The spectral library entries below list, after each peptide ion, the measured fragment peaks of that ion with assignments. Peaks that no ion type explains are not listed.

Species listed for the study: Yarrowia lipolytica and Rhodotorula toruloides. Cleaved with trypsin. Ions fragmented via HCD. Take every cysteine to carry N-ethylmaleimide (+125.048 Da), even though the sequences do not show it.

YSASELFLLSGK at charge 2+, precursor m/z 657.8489
120.080 15 imm. F
129.101 10 y1-H2O
136.075 85 imm. Y
147.112 18 y1
204.133 11 y2
223.107 52 a2
233.091 35 b2-H2O
251.101 35 b2
291.165 29 y3
304.128 26 b3-H2O
404.249 22 y4
517.335 23 y5
648.842 10 precursor-H2O++
664.404 41 y6
777.487 36 y7
906.530 30 y8
993.564 77 y9
1064.601 100 y10
1151.635 63 y11
Conf.: firm, 99%